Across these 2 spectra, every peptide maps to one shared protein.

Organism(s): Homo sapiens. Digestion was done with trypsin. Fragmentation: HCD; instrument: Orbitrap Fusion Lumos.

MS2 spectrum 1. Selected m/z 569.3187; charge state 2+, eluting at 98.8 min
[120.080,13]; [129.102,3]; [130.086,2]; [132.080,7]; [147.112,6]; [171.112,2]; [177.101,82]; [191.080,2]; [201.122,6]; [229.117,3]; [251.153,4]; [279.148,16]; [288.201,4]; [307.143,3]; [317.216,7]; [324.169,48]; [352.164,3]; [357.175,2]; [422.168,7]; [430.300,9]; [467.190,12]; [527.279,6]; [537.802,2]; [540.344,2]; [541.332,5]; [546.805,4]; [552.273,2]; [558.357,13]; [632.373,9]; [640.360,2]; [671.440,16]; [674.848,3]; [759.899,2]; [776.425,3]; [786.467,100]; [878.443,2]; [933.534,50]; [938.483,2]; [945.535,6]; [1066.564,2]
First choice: (cam)-FFDIQLGIK
Confidence in the match: very likely
Peak assignments: [(147.112, "y1"), (317.216, "y3"), (430.300, "y4"), (558.357, "y5"), (671.440, "y6"), (786.467, "y7"), (933.534, "y8"), (352.164, "b2"), (467.190, "b3"), (878.443, "b7"), (129.102, "y1-H2O"), (130.086, "y1-NH3"), (541.332, "y5-NH3"), (177.101, "a1"), (324.169, "a2"), (171.112, "int(LG)"), (201.122, "int(DI-CO)"), (229.117, "int(DI)"), (357.175, "int(DIQ)"), (120.080, "imm F")]

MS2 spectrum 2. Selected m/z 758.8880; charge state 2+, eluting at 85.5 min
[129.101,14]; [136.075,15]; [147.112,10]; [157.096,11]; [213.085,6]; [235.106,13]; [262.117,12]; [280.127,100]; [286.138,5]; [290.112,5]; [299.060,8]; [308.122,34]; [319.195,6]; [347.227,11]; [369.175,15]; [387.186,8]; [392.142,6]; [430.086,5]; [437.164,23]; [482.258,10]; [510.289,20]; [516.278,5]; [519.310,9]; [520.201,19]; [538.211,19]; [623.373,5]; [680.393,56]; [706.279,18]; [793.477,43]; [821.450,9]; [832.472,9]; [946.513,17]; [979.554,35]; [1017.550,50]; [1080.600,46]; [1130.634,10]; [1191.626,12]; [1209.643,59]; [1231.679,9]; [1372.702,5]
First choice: (cam)-SYETWIGIYTVK
Confidence in the match: very likely
Peak assignments: [(147.112, "y1"), (347.227, "y3"), (510.289, "y4"), (623.373, "y5"), (680.393, "y6"), (793.477, "y7"), (979.554, "y8"), (1080.600, "y9"), (1209.643, "y10"), (1372.702, "y11"), (308.122, "b2"), (437.164, "b3"), (538.211, "b4"), (129.101, "y1-H2O"), (1191.626, "y10-H2O"), (290.112, "b2-H2O"), (520.201, "b4-H2O"), (706.279, "b5-H2O"), (280.127, "a2"), (136.075, "imm Y")]

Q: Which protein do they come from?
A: Mammalian ependymin-related protein 1 (EPDR1, Q9UM22).

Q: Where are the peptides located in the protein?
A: SYETWIGIYTVK (159-170), FFDIQLGIK (191-199).

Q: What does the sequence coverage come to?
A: 21 out of 224 residues (9%).